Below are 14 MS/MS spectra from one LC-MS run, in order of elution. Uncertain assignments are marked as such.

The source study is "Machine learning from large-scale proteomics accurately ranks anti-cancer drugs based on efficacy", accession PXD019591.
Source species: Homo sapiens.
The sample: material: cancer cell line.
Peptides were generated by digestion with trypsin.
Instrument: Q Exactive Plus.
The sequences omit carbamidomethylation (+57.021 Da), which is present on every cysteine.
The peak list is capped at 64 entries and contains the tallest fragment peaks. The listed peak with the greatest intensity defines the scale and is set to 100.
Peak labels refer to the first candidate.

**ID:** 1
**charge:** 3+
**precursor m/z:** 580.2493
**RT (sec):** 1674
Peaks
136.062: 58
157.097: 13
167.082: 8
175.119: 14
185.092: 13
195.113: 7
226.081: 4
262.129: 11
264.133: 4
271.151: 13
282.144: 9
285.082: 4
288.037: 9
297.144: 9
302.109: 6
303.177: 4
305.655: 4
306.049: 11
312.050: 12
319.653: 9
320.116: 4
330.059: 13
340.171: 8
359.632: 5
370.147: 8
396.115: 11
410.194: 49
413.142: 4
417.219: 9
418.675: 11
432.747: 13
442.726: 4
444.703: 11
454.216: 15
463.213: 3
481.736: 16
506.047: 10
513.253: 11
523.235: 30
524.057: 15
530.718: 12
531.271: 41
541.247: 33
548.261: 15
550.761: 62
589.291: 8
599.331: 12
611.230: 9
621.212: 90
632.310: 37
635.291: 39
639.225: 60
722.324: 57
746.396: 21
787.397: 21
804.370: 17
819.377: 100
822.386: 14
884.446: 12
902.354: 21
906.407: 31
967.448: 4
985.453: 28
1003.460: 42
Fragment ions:
mz,ion
157.097,int SP-CO
167.082,int SP-H2O
175.119,y1
185.092,int SP
195.113,int PP
264.133,int SPP-H2O
271.151,b2
282.144,int SPP
303.177,y2
319.653,b6-H3PO4^2
320.116,b5^2
340.171,b3-H3PO4
410.194,y7^2
417.219,y3
444.703,y8-H2O^2
454.216,b4-H3PO4
541.247,b5-H3PO4
548.261,y4
550.761,y10^2
611.230,a5
621.212,b5-H2O
635.291,y5
639.225,b5
722.324,y6
819.377,y7
822.386,b8-H3PO4
902.354,b8-H2O
906.407,y8
985.453,y9-H2O
1003.460,y9
Rank 1: RNS[Phospho]NSPPSPSSMNQR
Confidence: 98%

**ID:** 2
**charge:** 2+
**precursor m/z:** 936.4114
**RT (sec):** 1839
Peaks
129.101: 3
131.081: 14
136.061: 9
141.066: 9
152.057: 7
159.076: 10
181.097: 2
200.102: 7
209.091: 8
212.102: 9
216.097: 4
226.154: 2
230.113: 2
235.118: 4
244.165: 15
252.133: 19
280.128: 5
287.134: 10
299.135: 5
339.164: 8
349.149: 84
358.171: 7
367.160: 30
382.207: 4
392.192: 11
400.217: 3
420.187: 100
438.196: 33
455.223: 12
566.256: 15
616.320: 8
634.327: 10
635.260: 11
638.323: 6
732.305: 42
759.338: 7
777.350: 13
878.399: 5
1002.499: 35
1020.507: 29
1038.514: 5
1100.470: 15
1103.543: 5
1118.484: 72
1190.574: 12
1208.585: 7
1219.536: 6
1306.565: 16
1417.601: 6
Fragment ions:
mz,ion
129.101,y1-H2O
131.081,int AS-CO
141.066,int AS-H2O
159.076,int AS
181.097,a2
200.102,int AQ
209.091,b2
212.102,int ASA-H2O
216.097,int QS
226.154,y2-H2O
230.113,int ASA
235.118,int PH
244.165,y2
252.133,a3
280.128,b3
287.134,int SAQ
339.164,a4
349.149,b4-H2O
358.171,int ASAQ
367.160,b4
400.217,y4-H3PO4
420.187,b5-H2O
438.196,b5
455.223,int PASAQ
566.256,b6
634.327,y6-H3PO4
732.305,y6
1020.507,y10-H3PO4
1100.470,y10-H2O
1118.484,y10
1208.585,y12-H3PO4
1219.536,y11
1306.565,y12
1417.601,y13-NH3
Rank 1: [Gln->pyro-Glu]-QPASAQSTPSTTPHSS[Phospho]PK
Confidence: 80%
Next best: [Gln->pyro-Glu]-QPASAQSTPSTTPHS[Phospho]SPK (prob. 20%)

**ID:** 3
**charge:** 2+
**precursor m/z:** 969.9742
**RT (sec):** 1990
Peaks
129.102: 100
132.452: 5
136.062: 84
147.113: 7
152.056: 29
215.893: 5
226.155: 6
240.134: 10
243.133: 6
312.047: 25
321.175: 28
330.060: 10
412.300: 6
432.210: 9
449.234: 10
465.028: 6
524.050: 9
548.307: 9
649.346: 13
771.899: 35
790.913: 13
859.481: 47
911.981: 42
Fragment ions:
mz,ion
129.102,y1-H2O
147.113,y1
243.133,b2
321.175,y3
432.210,y4-NH3
449.234,y4
548.307,y5
649.346,y6
859.481,y8
Rank 1: LEKPETQSS[Phospho]PITVQSSK
Confidence: 65%
Next best: LEKPETQS[Phospho]SPITVQSSK (prob. 15%); LEKPET[Phospho]QSSPITVQSSK (prob. 10%)

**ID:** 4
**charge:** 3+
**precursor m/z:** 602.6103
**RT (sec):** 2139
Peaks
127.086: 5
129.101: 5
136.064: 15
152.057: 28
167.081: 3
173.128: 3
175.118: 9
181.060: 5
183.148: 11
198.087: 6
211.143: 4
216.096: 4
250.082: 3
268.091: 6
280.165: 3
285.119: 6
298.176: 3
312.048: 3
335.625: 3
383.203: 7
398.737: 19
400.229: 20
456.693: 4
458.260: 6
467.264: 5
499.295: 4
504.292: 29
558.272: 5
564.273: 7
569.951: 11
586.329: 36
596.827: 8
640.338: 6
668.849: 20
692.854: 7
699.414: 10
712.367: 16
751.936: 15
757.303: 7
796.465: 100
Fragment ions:
mz,ion
175.118,y1
183.148,int PI-CO
198.087,b2-H3PO4
211.143,int PI
216.096,int QS
280.165,int PIS-H2O
285.119,b3-H3PO4
298.176,int PIS
383.203,y4-NH3
398.737,y8^2
400.229,y4
456.693,b10-H3PO4^2
458.260,y9-H2O^2
467.264,y9^2
499.295,y5
569.951,precursor-H3PO4^3
586.329,y6
596.827,y12^2
640.338,y13^2
668.849,y14^2
699.414,y7
712.367,y15^2
796.465,y8
Rank 1: S[Phospho]QSSGSSATHPISVPGAR
Confidence: 65%
Next best: SQS[Phospho]SGSSATHPISVPGAR (prob. 35%)

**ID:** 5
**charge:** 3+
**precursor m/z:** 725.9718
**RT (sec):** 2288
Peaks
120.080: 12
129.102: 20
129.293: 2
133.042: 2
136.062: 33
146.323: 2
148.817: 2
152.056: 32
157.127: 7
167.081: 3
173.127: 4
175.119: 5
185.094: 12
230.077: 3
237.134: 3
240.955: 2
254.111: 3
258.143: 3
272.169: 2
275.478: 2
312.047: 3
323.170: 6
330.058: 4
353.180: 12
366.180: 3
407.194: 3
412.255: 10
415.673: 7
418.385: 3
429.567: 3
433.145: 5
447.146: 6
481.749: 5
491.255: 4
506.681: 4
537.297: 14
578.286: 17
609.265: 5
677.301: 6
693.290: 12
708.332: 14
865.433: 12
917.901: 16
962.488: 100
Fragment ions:
mz,ion
120.080,immonium F
175.119,y1
254.111,b3-H3PO4
481.749,y9^2
491.255,y4
578.286,y5
865.433,y8
962.488,y9
Rank 1: SS[Phospho]PSTENM[Oxidation]HFPSSISSQTR
Confidence: 60%
Next best: S[Phospho]SPSTENM[Oxidation]HFPSSISSQTR (prob. 10%); SSPS[Phospho]TENM[Oxidation]HFPSSISSQTR (prob. 10%); SSPST[Phospho]ENM[Oxidation]HFPSSISSQTR (prob. 5%)

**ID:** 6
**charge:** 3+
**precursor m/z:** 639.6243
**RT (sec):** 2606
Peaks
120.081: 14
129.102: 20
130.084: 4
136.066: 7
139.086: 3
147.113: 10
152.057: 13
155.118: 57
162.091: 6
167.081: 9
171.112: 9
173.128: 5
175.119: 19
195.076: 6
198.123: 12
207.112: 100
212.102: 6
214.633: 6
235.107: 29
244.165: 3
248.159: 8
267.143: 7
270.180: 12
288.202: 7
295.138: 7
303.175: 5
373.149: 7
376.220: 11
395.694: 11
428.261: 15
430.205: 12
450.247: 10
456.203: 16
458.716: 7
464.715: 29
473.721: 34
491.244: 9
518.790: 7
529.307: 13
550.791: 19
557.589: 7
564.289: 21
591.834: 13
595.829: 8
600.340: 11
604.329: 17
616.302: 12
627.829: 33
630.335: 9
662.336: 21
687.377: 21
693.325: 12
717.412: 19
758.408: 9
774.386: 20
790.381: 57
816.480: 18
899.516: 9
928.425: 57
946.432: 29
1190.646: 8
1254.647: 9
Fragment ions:
mz,ion
129.102,y1-H2O
130.084,y1-NH3
147.113,y1
248.159,y2
376.220,y3
491.244,y4
518.790,y9-CH4SO^2
550.791,y9^2
595.829,y11-CH4SO^2
604.329,y5
627.829,y11^2
662.336,y12-H3PO4^2
717.412,y6
816.480,y7
899.516,y8-CH4SO
1190.646,y11-CH4SO
1254.647,y11
Rank 1: IS[Phospho]SKS[Phospho]PGHM[Oxidation]VILDQTK
Confidence: 55%
Next best: ISS[Phospho]KS[Phospho]PGHM[Oxidation]VILDQTK (prob. 45%)

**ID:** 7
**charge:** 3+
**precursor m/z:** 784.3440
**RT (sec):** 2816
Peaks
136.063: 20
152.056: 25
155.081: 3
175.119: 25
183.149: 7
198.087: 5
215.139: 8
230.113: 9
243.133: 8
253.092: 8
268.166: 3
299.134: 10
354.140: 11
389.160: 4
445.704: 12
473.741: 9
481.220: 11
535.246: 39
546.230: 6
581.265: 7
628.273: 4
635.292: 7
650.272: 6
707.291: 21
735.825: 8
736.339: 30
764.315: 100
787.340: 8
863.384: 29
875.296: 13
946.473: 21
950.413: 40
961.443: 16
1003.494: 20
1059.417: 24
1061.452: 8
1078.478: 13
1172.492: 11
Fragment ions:
mz,ion
175.119,y1
215.139,int LT
230.113,int TQ
243.133,int EL
253.092,b2
354.140,b3
389.160,b7-H3PO4^2
445.704,b8-H3PO4^2
481.220,b9-H3PO4^2
535.246,y5
581.265,y12-H2O^2
628.273,b11-H2O^2
650.272,y6
707.291,y7
764.315,y8
863.384,y9
875.296,b7
950.413,y10
961.443,b9-H3PO4
1059.417,b9
1061.452,y11-NH3
1078.478,y11
1172.492,b10
Rank 1: DHTPS[Phospho]QELALTQSVGGDSSADR
Confidence: 90%
Next best: DHT[Phospho]PSQELALTQSVGGDSSADR (prob. 10%)

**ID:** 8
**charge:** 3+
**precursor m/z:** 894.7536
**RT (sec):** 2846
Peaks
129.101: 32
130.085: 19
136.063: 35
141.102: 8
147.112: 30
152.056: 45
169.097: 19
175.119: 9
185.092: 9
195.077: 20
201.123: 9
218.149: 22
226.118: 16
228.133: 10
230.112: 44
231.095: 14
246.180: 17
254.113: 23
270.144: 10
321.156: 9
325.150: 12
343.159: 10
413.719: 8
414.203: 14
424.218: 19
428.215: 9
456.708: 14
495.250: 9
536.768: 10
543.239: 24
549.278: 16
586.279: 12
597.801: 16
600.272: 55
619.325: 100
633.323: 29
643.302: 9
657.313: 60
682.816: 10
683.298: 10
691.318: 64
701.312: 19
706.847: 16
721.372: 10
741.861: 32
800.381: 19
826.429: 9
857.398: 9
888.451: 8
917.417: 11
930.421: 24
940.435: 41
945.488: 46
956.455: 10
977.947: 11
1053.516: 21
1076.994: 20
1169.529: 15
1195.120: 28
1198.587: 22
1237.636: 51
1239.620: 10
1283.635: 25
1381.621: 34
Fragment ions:
mz,ion
129.101,y1-H2O
130.085,y1-NH3
147.112,y1
201.123,y2-NH3
218.149,y2
228.133,int AVG
230.112,b2
414.203,b4
428.215,int PSSGV
543.239,int PSSGVD
657.313,b7
682.816,y13-NH3^2
691.318,y13^2
930.421,b10
945.488,y9
1053.516,y21-H2O^2
1169.529,b13-H2O
1283.635,b14-NH3
1381.621,y13
Rank 1: TQPSSGVDSAVGTLPAT[Phospho]SPQSTSVQAK picked at isotope +1
Confidence: 80%

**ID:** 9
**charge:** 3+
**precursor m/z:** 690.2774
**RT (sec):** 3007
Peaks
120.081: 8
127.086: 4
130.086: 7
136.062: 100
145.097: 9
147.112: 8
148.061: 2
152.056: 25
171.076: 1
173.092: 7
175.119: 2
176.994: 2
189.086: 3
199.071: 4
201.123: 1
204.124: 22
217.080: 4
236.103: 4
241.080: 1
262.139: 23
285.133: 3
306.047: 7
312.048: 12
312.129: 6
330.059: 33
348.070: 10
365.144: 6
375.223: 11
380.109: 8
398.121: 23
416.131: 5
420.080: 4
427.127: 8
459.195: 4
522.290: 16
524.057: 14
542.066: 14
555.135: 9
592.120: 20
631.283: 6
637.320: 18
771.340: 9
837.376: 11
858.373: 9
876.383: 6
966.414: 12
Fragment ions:
mz,ion
120.081,immonium F
130.086,y1-NH3
145.097,a2
147.112,y1
173.092,b2
262.139,y2
312.129,int SSH
375.223,y3
459.195,int SSHF
522.290,y4
631.283,b6
637.320,y5
771.340,b8-H2O
837.376,y7-H3PO4
858.373,b9-H2O
876.383,b9
966.414,y8-H3PO4
Rank 1: ATSSHFSASEES[Phospho]MDFLDK
Confidence: 90%

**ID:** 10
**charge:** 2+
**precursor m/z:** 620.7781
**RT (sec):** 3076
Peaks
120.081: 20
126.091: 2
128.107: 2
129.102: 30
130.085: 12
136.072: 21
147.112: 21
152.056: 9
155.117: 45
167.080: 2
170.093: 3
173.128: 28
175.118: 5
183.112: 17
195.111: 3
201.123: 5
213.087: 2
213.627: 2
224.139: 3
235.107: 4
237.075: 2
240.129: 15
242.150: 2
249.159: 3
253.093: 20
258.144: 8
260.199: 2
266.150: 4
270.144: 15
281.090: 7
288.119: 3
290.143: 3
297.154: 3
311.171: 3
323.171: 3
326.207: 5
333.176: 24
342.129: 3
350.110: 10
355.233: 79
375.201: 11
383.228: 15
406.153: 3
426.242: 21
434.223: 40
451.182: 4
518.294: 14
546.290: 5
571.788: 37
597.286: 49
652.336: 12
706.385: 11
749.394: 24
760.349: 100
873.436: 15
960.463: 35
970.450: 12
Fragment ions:
mz,ion
129.102,y1-H2O
130.085,y1-NH3
147.112,y1
173.128,int IS-CO
183.112,b2-H3PO4
201.123,int IS
253.093,a2
258.144,y2-H2O
270.144,b3-H3PO4
281.090,b2
288.119,int TGE
290.143,y5-H2O^2
333.176,y3
350.110,b3-H2O
383.228,b4-H3PO4
434.223,y4
451.182,int YTGE
546.290,b5-H3PO4
571.788,precursor-H3PO4^2
597.286,y5
760.349,y6
873.436,y7
960.463,y8
Rank 1: S[Phospho]ISLYYTGEK
Confidence: 99%

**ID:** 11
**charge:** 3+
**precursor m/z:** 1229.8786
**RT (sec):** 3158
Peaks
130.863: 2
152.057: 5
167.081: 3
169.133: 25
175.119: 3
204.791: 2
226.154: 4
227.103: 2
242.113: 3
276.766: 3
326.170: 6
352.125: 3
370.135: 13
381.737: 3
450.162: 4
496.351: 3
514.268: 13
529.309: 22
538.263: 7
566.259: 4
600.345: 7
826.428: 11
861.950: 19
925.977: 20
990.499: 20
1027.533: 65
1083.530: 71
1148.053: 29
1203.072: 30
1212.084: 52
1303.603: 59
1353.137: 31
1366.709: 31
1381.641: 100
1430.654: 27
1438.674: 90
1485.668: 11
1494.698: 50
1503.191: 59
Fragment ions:
mz,ion
175.119,y1
227.103,int EP
326.170,int PVE
370.135,b4-H3PO4
514.268,y10^2
529.309,y5
566.259,b6-H3PO4
600.345,y6
826.428,y15^2
861.950,y16^2
925.977,y17^2
990.499,y18^2
1027.533,y10
1083.530,y20^2
1148.053,y21^2
1203.072,y22-H2O^2
1212.084,y22^2
1366.709,y13
Rank 1: ENS[Phospho]GPVENGVSDQEGEEQAREPELPCGLAPAVSR
Confidence: 50%
Next best: ENSGPVENGVS[Phospho]DQEGEEQAREPELPCGLAPAVSR (prob. 40%)

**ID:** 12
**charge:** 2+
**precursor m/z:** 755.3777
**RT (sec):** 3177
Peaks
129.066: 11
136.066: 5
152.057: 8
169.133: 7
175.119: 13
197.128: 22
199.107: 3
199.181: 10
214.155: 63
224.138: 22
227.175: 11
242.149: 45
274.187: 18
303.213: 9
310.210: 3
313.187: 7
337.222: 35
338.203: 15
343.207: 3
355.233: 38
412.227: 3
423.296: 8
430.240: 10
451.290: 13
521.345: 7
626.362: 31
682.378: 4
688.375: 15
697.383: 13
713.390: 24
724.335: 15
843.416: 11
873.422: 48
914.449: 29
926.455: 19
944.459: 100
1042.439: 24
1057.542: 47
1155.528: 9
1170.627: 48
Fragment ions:
mz,ion
169.133,int PV-CO
175.119,y1
197.128,int PV
199.181,int IL-CO
214.155,a2
224.138,b2-H2O
227.175,int IL
242.149,b2
274.187,y2
337.222,b3-H2O
338.203,b3-NH3
343.207,y3-H3PO4
355.233,b3
430.240,y4-H3PO4
451.290,b4-NH3
521.345,b5-H2O
626.362,y6-H3PO4
713.390,y7-H3PO4
724.335,y6
873.422,y8-H3PO4
944.459,y9-H3PO4
1042.439,y9
1057.542,y10-H3PO4
1155.528,y10
1170.627,y11-H3PO4
Rank 1: QILIACSPVSS[Phospho]VR
Confidence: 85%
Next best: QILIACSPVS[Phospho]SVR (prob. 10%)

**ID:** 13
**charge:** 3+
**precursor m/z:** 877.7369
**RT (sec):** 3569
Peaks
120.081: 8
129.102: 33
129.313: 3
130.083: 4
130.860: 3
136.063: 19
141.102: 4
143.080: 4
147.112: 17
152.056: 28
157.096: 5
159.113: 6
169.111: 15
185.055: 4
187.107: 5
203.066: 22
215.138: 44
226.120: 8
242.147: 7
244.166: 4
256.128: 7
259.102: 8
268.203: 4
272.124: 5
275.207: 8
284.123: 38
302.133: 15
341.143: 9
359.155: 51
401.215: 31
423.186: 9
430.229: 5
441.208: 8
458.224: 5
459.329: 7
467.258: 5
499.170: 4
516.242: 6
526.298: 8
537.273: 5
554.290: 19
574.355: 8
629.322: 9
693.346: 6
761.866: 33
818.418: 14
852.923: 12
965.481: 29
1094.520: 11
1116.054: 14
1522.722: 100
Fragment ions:
mz,ion
120.081,immonium F
129.102,y1-H2O
147.112,y1
157.096,int VG
159.113,int SV-CO
185.055,b2-H2O
187.107,int SV
203.066,b2
259.102,int SGN
275.207,y2
284.123,b3-H2O
302.133,b3
341.143,b4-H2O
359.155,b4
430.229,a5
458.224,b5
459.329,y4
574.355,y5
761.866,y13^2
818.418,y7
852.923,y15-H3PO4^2
965.481,y8
1094.520,y9
1522.722,y13
Rank 1: DSVGVSGNLS[Phospho]LPTTEEFEDDAIKK
Confidence: 85%
Next best: DSVGVS[Phospho]GNLSLPTTEEFEDDAIKK (prob. 10%)

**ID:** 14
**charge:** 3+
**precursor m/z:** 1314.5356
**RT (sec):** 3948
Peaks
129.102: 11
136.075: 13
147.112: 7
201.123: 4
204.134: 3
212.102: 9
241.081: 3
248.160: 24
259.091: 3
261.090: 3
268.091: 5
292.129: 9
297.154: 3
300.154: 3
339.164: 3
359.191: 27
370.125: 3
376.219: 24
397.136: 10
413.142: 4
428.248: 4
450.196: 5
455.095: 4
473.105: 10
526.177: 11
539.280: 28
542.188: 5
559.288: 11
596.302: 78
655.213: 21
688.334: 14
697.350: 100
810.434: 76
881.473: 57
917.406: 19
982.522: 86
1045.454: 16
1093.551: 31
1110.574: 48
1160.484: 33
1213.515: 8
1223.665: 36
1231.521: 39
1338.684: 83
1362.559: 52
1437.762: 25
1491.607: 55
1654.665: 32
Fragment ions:
mz,ion
129.102,y1-H2O
136.075,immonium Y
147.112,y1
241.081,int EE-H2O
248.160,y2
259.091,int EE
261.090,int ME
292.129,int YQ
297.154,b3-H2O
300.154,int GEL
359.191,y3-NH3
376.219,y3
428.248,b4
450.196,b8-H2O^2
539.280,y4
559.288,b5
596.302,y5
688.334,b6
697.350,y6
810.434,y7
881.473,y8
917.406,b8
982.522,y9
1045.454,b9
1093.551,y10-NH3
1110.574,y10
1160.484,b10
1213.515,b11-H2O
1223.665,y11
1231.521,b11
1338.684,y12
1362.559,b12
1437.762,y13
1491.607,b13
1654.665,b14
Rank 1: KGELMENDQDAMEYS[Phospho]S[Phospho]EEEEVDLQTALTGYQTK
Confidence: 85%
Next best: KGELMENDQDAMEY[Phospho]SS[Phospho]EEEEVDLQTALTGYQTK (prob. 5%); KGELMENDQDAMEY[Phospho]S[Phospho]SEEEEVDLQTALTGYQTK (prob. 5%)